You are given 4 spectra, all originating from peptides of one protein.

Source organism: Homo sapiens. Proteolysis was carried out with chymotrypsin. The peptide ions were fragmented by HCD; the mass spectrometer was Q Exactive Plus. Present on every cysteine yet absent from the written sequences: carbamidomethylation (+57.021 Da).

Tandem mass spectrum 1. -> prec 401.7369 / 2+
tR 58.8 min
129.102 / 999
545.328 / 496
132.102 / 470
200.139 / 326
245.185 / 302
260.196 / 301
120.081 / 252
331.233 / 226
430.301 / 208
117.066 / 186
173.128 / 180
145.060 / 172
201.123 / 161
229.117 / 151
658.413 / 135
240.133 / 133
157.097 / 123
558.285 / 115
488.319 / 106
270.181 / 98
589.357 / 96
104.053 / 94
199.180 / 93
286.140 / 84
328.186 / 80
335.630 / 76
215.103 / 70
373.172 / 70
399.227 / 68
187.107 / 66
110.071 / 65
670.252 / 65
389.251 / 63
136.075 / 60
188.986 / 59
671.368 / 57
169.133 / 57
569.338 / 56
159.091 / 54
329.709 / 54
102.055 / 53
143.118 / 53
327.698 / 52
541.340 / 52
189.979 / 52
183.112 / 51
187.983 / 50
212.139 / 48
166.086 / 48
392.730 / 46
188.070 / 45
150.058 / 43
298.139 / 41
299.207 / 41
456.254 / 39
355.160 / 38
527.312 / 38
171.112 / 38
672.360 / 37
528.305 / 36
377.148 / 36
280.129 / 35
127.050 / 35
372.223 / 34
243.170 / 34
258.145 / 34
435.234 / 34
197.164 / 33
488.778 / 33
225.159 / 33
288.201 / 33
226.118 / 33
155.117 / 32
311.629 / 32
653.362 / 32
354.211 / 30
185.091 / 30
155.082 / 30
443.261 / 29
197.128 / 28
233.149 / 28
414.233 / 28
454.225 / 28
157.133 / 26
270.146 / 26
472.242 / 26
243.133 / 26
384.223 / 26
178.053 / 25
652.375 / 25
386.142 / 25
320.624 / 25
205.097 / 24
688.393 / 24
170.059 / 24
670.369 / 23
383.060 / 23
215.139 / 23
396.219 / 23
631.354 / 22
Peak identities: [(117.066, "a2"), (127.050, "b2-H2O"), (132.102, "y1"), (145.060, "b2"), (240.133, "b3-H2O"), (243.170, "y2-NH3"), (258.145, "b3"), (260.196, "y2"), (286.140, "int. DVA"), (299.207, "int. VAK"), (328.186, "int. LDV"), (329.709, "y6++"), (331.233, "y3"), (355.160, "b4-H2O"), (373.172, "b4"), (392.730, "prec-H2O++"), (414.233, "int. DVAK"), (430.301, "y4"), (454.225, "b5-H2O"), (472.242, "b5"), (527.312, "y5-H2O"), (528.305, "y5-NH3"), (545.328, "y5"), (653.362, "b7-H2O"), (658.413, "y6"), (671.368, "b7")]
Proposed peptide: GSLDVAKL
Certainty: confident

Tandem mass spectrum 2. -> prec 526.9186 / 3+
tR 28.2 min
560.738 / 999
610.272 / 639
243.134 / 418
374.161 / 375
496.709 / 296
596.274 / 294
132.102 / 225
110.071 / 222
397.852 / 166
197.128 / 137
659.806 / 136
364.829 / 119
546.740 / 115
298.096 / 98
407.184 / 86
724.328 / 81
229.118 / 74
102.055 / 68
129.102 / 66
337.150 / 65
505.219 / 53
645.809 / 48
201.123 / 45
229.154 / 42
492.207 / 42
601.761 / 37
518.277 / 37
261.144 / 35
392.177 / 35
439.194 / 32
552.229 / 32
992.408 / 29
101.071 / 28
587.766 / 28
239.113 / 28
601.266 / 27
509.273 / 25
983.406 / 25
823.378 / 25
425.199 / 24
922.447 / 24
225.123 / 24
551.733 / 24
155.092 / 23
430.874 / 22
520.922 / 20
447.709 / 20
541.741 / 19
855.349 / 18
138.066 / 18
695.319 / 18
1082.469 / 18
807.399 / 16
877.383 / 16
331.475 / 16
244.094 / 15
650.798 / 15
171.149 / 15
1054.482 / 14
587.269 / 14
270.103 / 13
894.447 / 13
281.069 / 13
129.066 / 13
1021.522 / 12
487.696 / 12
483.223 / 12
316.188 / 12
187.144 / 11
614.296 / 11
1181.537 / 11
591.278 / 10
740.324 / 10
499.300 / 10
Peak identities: [(101.071, "Q immonium"), (102.055, "E immonium"), (110.071, "H immonium"), (132.102, "y1"), (201.123, "int. VE-CO"), (229.118, "int. VE"), (243.134, "y2-H2O"), (244.094, "int. DQ"), (261.144, "y2"), (270.103, "a2"), (298.096, "b2"), (439.194, "b8++"), (496.709, "b9++"), (551.733, "b10-H2O++"), (552.229, "b10-NH3++"), (560.738, "b10++"), (596.274, "b5"), (601.266, "b11-H2O++"), (601.761, "b11-NH3++"), (610.272, "b11++"), (650.798, "b12-H2O++"), (659.806, "b12++"), (724.328, "b13++"), (740.324, "b7"), (877.383, "b8"), (992.408, "b9")]
Proposed peptide: HCAARSGHDQVVEL
Certainty: confident

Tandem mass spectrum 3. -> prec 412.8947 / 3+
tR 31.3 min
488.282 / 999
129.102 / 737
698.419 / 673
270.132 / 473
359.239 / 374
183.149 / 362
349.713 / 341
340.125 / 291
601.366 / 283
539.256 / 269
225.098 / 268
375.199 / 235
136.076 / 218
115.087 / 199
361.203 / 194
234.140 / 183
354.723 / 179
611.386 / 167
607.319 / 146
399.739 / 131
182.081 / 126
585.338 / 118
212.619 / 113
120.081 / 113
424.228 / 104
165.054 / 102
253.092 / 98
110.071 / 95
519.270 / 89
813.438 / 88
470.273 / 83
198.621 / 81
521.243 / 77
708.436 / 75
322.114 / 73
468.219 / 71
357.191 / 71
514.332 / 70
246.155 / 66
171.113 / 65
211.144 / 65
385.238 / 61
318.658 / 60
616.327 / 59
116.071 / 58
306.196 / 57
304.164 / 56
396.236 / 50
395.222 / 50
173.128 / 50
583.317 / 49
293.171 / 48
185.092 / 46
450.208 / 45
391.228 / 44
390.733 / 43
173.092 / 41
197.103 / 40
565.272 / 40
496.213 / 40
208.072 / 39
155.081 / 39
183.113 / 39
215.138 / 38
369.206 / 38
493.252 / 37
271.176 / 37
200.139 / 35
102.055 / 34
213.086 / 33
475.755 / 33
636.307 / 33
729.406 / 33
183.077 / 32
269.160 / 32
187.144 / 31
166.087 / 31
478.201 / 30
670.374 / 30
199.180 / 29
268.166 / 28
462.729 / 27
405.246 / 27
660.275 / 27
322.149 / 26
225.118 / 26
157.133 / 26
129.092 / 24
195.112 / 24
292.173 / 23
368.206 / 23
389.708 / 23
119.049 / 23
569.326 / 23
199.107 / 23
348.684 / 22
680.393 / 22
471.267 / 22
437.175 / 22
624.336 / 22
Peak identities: [(102.055, "E immonium"), (110.071, "H immonium"), (183.113, "b2-NH3"), (183.149, "int. PI-CO"), (185.092, "int. DP-CO"), (197.103, "int. SH-CO"), (200.139, "b2"), (211.144, "int. PI"), (212.619, "b4++"), (213.086, "int. DP"), (225.098, "int. SH"), (253.092, "int. HD"), (269.160, "b3-H2O"), (270.132, "b5++"), (271.176, "y2-NH3"), (318.658, "b6++"), (322.114, "int. SHD-H2O"), (340.125, "int. SHD"), (349.713, "y6++"), (359.239, "y3"), (375.199, "b7++"), (396.236, "a4"), (424.228, "b4"), (437.175, "int. SHDP"), (468.219, "int. KSHD"), (470.273, "y4-H2O"), (475.755, "y8++"), (488.282, "y4"), (519.270, "y9++"), (521.243, "b5-H2O"), (539.256, "b5"), (583.317, "y10++"), (601.366, "y5"), (636.307, "b6"), (698.419, "y6"), (813.438, "y7")]
Proposed peptide: AKSHDPIEARL
Certainty: confident

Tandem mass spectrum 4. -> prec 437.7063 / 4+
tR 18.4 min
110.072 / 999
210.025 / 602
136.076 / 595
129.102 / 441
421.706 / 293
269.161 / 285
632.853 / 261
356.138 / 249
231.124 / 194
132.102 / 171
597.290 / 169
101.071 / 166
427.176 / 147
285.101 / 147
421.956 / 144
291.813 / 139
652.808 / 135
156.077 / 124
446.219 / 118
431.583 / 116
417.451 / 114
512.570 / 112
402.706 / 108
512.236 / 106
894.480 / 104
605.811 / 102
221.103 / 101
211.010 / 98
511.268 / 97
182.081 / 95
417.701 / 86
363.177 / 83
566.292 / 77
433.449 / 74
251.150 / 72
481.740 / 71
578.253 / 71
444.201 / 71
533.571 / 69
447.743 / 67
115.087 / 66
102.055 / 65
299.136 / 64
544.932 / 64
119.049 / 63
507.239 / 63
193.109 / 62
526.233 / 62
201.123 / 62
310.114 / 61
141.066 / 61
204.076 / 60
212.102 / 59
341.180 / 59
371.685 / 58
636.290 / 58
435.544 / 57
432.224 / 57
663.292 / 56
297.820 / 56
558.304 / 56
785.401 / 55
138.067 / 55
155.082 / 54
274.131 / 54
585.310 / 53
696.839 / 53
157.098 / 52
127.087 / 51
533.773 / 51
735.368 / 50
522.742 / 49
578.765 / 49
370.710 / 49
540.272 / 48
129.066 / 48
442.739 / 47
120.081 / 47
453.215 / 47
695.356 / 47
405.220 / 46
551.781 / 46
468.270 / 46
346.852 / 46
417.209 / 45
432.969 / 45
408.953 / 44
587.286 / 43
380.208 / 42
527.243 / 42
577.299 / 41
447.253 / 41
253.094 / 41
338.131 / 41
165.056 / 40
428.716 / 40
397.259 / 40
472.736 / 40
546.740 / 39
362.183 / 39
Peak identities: [(101.071, "Q immonium"), (102.055, "E immonium"), (110.072, "H immonium"), (132.102, "y1"), (221.103, "b2-CH4SO"), (251.150, "y2-H2O"), (269.161, "y2"), (285.101, "b2"), (310.114, "int. GDH"), (338.131, "b3-H2O"), (341.180, "y8+++"), (356.138, "b3"), (363.177, "b4-CH4SO"), (397.259, "y3"), (421.706, "prec-CH4SO++++"), (421.956, "prec-CH4SO++++ isotope"), (427.176, "b4"), (433.449, "prec-NH3++++"), (442.739, "y7++"), (511.268, "y8++"), (597.290, "y10++"), (652.808, "y11-NH3++"), (696.839, "y12++"), (785.401, "y6")]
Proposed peptide: HM[Oxidation]AAQGDHVECVKHL
Certainty: confident

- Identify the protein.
  Ankyrin-2 (ANK2, Q01484).